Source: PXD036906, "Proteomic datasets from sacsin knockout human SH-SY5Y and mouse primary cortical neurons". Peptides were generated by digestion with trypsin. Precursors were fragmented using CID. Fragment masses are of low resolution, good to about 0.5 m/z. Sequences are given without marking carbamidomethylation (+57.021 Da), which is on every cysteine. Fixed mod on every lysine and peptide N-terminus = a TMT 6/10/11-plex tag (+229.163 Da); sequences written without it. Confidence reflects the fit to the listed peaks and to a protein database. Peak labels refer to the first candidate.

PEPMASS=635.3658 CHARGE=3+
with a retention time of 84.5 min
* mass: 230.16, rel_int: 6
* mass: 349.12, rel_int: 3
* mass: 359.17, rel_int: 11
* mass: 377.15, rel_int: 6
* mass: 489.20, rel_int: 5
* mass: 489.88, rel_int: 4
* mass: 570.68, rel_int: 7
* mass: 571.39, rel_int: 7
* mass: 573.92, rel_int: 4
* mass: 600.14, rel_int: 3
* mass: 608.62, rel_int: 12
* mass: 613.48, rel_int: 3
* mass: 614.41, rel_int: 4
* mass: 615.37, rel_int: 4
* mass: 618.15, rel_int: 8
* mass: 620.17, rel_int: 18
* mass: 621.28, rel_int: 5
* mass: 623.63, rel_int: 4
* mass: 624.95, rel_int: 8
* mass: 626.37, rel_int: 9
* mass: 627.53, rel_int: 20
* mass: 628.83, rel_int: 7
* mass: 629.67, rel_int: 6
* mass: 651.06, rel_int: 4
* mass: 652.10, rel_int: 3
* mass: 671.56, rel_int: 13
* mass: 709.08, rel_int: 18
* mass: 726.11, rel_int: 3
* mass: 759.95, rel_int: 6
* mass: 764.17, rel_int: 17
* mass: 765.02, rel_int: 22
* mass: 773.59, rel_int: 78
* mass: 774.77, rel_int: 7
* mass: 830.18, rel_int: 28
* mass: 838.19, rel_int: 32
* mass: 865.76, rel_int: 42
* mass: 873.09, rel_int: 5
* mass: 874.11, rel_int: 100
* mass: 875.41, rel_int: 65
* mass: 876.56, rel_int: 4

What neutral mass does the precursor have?
1903.076 Da, calculated as (m/z − 1.00728) × 3.

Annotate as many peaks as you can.
359.17: y3 +IAR; 671.56: y9^2; 377.15: b1 +F; 620.17: b3 +WG; 489.20: b4^2 +K; 570.68: b5^2 +Y; 627.53: b6^2 +L; 709.08: b7^2 +Y; 773.59: b8^2 +E; 830.18: b9^2 +I; 865.76: b10^2 +A; 349.12: a1; 621.28: b3 isotope

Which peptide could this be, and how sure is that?
FWGKYLYEIAR
Confidence: 99%